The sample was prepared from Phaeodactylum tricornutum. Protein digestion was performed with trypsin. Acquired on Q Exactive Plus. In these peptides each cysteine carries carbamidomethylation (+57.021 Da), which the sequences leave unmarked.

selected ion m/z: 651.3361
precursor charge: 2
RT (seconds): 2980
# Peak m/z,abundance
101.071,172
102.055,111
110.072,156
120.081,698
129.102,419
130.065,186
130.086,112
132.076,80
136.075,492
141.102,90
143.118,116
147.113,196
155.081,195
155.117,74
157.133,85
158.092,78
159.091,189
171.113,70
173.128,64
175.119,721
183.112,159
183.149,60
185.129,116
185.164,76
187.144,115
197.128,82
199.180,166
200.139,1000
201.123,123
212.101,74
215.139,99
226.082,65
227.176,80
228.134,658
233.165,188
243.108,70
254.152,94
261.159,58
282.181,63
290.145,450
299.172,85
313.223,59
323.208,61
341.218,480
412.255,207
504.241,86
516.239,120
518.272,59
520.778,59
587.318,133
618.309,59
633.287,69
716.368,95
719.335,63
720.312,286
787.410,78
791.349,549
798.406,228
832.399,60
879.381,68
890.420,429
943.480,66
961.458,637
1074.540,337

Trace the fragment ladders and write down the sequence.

The 2+ precursor at m/z 651.3361 corresponds to a neutral mass of 1300.658 Da.

y series, reading in from the C-terminus, initial value water plus a proton (19.018):
y1 175.119: +156.101 = R
y2 290.145: +115.026 = D
y4 504.241: +214.096 = possibly D + V
y5 633.287: +129.046 = E
y6 720.312: +87.025 = S
y7 791.349: +71.037 = A
y8 890.420: +99.071 = V
y9 961.458: +71.038 = A
y10 1074.540: +113.082 = L/I
Going from the last y ion to the whole peptide (MH+): 227.12 = possibly A + R, or L/I + N, or Q + V

We read the b series from the N-terminus, starting from a proton (1.007):
b2 228.134: +227.127 = possibly A + R, or L/I + N, or Q + V
b3 341.218: +113.084 = L/I
b4 412.255: +71.037 = A

Partial sequence: <gap 227.127>LAVASE<gap 214.096>DR. Mass does not tell L from I, so L stands for either.

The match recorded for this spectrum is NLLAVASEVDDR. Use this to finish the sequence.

NL accounts for the 227.127 gap (calc. 227.127).
VD accounts for the 214.096 gap (calc. 214.095).
Total: 1300.662 Da calculated, 1300.658 Da from the precursor.

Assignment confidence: 99%
Ion assignments:
102.06  immonium E
143.12  internal-AV-28
157.13  internal-LA-28
158.09  y1-17
171.11  internal-AV
175.12  y1
185.13  internal-LA
199.18  internal-LL-28
200.14  a2
227.18  internal-LL
228.13  b2
290.15  y2
313.22  a3
323.21  b3-18
341.22  b3
412.26  b4
504.24  y4
633.29  y5
720.31  y6
791.35  y7
890.42  y8
961.46  y9
1074.54  y10